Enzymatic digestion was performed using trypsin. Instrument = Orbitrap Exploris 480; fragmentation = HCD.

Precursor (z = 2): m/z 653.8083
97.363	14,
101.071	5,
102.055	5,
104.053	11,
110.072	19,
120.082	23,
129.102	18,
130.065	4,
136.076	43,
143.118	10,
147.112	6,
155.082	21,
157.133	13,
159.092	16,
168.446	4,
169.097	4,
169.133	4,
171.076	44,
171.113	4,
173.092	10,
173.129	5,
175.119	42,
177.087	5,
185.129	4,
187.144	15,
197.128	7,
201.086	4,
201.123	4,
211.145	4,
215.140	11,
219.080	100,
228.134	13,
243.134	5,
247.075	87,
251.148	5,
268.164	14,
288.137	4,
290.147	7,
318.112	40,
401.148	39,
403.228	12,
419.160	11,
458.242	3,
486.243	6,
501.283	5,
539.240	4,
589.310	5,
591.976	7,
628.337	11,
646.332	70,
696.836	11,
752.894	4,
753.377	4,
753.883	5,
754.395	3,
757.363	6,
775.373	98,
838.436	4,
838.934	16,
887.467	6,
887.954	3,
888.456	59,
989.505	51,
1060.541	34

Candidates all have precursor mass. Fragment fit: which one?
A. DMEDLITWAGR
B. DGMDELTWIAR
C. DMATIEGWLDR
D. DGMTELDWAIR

Candidate C: DMATIEGWLDR. The number of matched b and y ions is 3 for A, 1 for B, 12 for C and 1 for D.

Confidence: 99%
Marked peaks: 102.055 Imm-E, 104.053 Imm-M, 155.082 internal-AT-H2O, 159.092 Imm-W, 173.092 internal-AT, 175.119 y1, 187.144 internal-TI-CO, 197.128 internal-TI-H2O, 215.140 internal-TI, 219.080 a2, 243.134 internal-IE, 247.075 b2, 290.147 y2, 318.112 b3, 401.148 b4-H2O, 403.228 y3, 419.160 b4, 589.310 y4, 646.332 y5, 757.363 y6-H2O, 775.373 y6, 888.456 y7, 989.505 y8, 1060.541 y9